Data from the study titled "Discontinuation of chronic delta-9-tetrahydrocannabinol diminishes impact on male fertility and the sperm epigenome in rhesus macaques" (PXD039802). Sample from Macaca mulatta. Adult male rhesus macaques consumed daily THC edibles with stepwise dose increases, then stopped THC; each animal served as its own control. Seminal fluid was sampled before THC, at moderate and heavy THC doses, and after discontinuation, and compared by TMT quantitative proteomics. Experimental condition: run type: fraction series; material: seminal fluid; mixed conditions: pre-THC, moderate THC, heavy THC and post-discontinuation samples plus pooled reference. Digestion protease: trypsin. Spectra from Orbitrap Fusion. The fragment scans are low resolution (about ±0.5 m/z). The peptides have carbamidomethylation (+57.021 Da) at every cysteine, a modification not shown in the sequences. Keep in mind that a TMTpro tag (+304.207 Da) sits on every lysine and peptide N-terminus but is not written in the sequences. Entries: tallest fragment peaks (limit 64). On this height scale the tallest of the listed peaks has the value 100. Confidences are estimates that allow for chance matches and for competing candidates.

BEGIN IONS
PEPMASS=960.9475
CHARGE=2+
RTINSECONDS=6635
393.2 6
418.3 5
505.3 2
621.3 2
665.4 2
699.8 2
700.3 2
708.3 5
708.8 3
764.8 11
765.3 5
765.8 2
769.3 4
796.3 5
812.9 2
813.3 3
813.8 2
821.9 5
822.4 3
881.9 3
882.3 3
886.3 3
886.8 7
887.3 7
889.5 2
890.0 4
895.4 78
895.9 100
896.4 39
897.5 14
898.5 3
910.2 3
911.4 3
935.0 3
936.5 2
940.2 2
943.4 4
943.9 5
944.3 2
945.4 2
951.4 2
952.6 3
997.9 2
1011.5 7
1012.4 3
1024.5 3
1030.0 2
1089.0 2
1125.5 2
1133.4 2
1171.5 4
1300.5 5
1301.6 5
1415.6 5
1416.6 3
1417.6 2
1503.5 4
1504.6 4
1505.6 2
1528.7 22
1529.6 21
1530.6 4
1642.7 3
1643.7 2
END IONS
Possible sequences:
* LSCMTNCEDINFL (prob. 99%)
Formula: C74[13C]7H130N18[15N]2O27S3
Precursor mass error: +2.7 ppm
Explained intensity: 27%
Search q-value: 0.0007
Precursor neutral mass: 1919.880 Da
Cleavage: one end was not made by the enzyme
Order taken from the database: F12-L13
Ion assignments: y3 +NFL at 393.2, y5 +DI at 621.3, y8 +NCE at 1024.5, y12 at 1503.5, b1 +L at 418.3, b2 +S at 505.3, b3 +C at 665.4, b4 +M at 796.3, b5 +T at 897.5, b6 +N at 1011.5, b7 +C at 1171.5, b8 +E at 1300.5, b9 +D at 1415.6, b10 +I at 1528.7, b11 +N at 1642.7, b5 13C at 898.5, b6 13C at 1012.4, b8 13C at 1301.6, y12 13C at 1504.6, b10 13C at 1529.6, b11 13C at 1643.7